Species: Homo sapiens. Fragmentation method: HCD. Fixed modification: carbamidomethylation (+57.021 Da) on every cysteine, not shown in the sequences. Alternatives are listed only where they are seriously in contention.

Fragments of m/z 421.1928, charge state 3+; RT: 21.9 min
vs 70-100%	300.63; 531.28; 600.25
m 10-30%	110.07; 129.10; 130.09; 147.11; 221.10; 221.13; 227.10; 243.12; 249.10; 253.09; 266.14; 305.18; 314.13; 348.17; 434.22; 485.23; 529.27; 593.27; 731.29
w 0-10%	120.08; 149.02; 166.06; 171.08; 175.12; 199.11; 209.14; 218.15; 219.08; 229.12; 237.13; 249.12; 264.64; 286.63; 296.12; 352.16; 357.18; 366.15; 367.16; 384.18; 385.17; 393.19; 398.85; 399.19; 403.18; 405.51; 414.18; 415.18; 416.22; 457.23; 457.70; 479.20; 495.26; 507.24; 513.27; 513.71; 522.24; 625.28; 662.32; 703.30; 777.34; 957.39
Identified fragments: y1+ = 147.11, y2+ = 218.15, y3+ = 305.18, y4+ = 434.22, y5+ = 531.28, y5++ = 266.14, y6+ = 662.32, y7+ = 777.34, y8++ = 457.70, y9++ = 507.24, b2+ = 249.10, b3+ = 348.17, b4+ = 485.23, b4++ = 243.12, b5+ = 600.25, b5++ = 300.63, b6+ = 731.29, b6++ = 366.15, b8+ = 957.39, b8++ = 479.20, y1-H2O+ = 129.10, y1-NH3+ = 130.09, y4-H2O+ = 416.22, y5-H2O+ = 513.27, b9-H2O++ = 513.71, a2+ = 221.10, a6+ = 703.30, int(PE-CO) = 199.11, int(HV-CO) = 209.14, int(PE) = 227.10, int(HV) = 237.13, int(HD) = 253.09, int(PES-H2O) = 296.12, int(PES) = 314.13, int(VHD) = 352.16, int(PESA) = 385.17, imm. H = 110.07
Candidates, best first:
* (pyro)-QHVHDMPESAK | confident
PTMs: cyclisation to pyroglutamate on the N-terminus
Calculated mass: 1260.5557 Da
Cleavages seen: 9 of 10
Observed mass: 1260.557 Da
Residues the ladder does not order: Q1-H2